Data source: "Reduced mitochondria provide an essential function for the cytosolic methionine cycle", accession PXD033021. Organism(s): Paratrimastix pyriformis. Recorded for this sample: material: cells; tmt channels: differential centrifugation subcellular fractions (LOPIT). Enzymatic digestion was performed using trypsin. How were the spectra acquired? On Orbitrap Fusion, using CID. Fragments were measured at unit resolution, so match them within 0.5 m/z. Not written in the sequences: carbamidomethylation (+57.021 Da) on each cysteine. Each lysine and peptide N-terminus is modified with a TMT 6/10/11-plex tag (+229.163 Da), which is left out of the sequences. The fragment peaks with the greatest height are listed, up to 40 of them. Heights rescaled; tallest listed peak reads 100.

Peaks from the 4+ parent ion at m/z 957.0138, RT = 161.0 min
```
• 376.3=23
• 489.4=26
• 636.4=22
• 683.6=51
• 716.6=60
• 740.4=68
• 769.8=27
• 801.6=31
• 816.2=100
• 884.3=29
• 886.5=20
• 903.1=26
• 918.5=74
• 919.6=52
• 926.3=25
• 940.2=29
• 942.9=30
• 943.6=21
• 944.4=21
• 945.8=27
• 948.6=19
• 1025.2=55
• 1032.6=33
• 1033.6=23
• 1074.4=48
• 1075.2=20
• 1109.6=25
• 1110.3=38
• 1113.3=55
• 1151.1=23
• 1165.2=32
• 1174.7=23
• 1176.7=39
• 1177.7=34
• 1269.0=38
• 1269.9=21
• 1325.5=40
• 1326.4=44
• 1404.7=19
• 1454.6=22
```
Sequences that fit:
* KDLGSIFMSYGNIYVASCAIGSNPGQFLK [good]
Theoretical neutral mass: 3824.0250 Da
Error: +0.3 ppm
Share of listed intensity explained: 43%
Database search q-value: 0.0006
Measured neutral mass: 3824.026 Da
Order not fixed by the main ion series: K1-Y10, G11-N12, Y14-V15, S17-A19, G21-S22, P24-Q26
Peak labels: y6 918.5, y19++ 1113.3, y6 13C 919.6, b15++ 1074.4, b20++ 1325.5, y9 1176.7, b19++ 1269.0, y9 13C 1177.7, y7 1032.6, b13++ 942.9, y2 489.4, b16++ 1109.6, y1 376.3, y7 13C 1033.6, b23++ 1454.6, y3 636.4, b12++ 886.5